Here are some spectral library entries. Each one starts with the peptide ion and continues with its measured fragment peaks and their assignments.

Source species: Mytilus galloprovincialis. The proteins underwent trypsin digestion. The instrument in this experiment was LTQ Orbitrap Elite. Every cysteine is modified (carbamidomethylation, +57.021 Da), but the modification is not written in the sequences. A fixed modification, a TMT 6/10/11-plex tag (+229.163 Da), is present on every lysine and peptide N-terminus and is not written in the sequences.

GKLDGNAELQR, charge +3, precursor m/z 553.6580
mass: 101.0710 h: 0.039 ann: Imm-Q,
mass: 102.0547 h: 0.063 ann: Imm-E,
mass: 110.0712 h: 0.072,
mass: 112.0870 h: 0.033 ann: Imm-R-NH3,
mass: 116.0705 h: 0.024,
mass: 120.0808 h: 0.022,
mass: 132.1415 h: 0.034,
mass: 158.0924 h: 0.056 ann: y1-NH3,
mass: 175.1188 h: 0.247 ann: y1,
mass: 176.1600 h: 0.030,
mass: 188.1602 h: 0.035,
mass: 193.0963 h: 0.021,
mass: 230.1704 h: 0.260 ann: whole tag,
mass: 249.0982 h: 0.026,
mass: 252.0990 h: 0.027,
mass: 253.2419 h: 0.765,
mass: 255.2611 h: 0.696,
mass: 261.2684 h: 1.000,
mass: 268.1413 h: 0.026,
mass: 269.1255 h: 0.033,
mass: 286.1511 h: 0.071 ann: y2-NH3,
mass: 303.1780 h: 0.022 ann: y2,
mass: 376.2758 h: 0.067,
mass: 382.8218 h: 0.027,
mass: 416.2608 h: 0.113 ann: y3,
mass: 545.3064 h: 0.020 ann: y4,
mass: 610.2927 h: 0.021,
mass: 616.3361 h: 0.029 ann: y5,
mass: 696.3304 h: 0.022,
mass: 713.3552 h: 0.023 ann: y6-NH3,
mass: 714.4303 h: 0.033,
mass: 715.4351 h: 0.103,
mass: 717.4404 h: 0.046,
mass: 730.3827 h: 0.025 ann: y6,
mass: 757.5081 h: 0.024,
mass: 787.4056 h: 0.462 ann: y7,
mass: 838.9620 h: 0.023,
mass: 871.5182 h: 0.023,
mass: 902.4318 h: 0.045 ann: y8,
mass: 929.5372 h: 0.036,
mass: 962.1503 h: 0.025,
mass: 1015.5142 h: 0.138 ann: y9,
mass: 1058.5898 h: 0.046,
mass: 1086.5747 h: 0.105,
mass: 1095.8817 h: 0.026,
mass: 1125.0295 h: 0.030,
mass: 1199.6517 h: 0.049,
mass: 1219.4460 h: 0.027,
mass: 1226.6576 h: 0.031,
mass: 1242.4841 h: 0.043,
mass: 1325.6803 h: 0.036,
mass: 1326.6981 h: 0.051,
mass: 1331.6882 h: 0.059,
mass: 1342.6981 h: 0.211,
mass: 1344.7078 h: 0.533,
mass: 1346.7109 h: 0.054,
mass: 1348.7280 h: 0.178,
mass: 1350.7129 h: 0.047,
mass: 1379.7163 h: 0.041,
mass: 1423.0437 h: 0.032,
mass: 1500.8292 h: 0.086,
mass: 1525.2065 h: 0.033,
mass: 1596.2537 h: 0.032,
mass: 1624.4302 h: 0.033
ID confidence: almost certain